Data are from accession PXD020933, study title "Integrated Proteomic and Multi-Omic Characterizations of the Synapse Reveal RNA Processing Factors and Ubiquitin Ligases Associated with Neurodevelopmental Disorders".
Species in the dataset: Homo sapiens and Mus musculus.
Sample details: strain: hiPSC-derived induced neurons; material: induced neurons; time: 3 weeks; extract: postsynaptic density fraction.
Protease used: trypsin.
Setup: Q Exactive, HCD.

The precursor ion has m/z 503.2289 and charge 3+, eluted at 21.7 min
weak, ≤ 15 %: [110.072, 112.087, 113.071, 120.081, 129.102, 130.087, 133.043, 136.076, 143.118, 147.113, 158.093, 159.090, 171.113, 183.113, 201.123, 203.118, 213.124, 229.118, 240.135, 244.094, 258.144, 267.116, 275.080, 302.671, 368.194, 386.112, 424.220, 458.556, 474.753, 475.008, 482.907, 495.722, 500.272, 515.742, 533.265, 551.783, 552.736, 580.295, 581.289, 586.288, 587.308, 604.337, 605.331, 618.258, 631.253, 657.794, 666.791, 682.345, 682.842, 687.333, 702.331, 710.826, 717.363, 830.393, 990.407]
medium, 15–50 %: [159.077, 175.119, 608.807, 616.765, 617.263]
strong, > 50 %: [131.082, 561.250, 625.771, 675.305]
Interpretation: SAVENC(+57.02)QDSWRR, probability 99%
PTMs: carbamidomethylation on C6
Theoretical neutral mass: 1506.6634 Da
Explained intensity: 75%
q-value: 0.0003
Taxon: Homo sapiens
Precursor neutral mass: 1506.665 Da
Ions assigned: 175.119 y1, 604.337 y4, 302.671 y4++, 561.250 y8++, 625.771 y9++, 675.305 y10++, 710.826 y11++, 159.077 b2, 258.144 b3, 158.093 y1-NH3, 500.272 y3-NH3, 587.308 y4-NH3, 702.331 y5-NH3, 830.393 y6-NH3, 552.736 y8-NH3++, 616.765 y9-H2O++, 617.263 y9-NH3++, 666.791 y10-NH3++, 240.135 b3-H2O, 131.082 a2, 143.118 internal-AV-CO, 171.113 internal-AV, 201.123 internal-VE-CO, 229.118 internal-VE, 244.094 internal-EN, 275.080 internal-NC(+57.02), 112.087 imm R-NH3, 133.043 imm C(cam), 159.090 imm W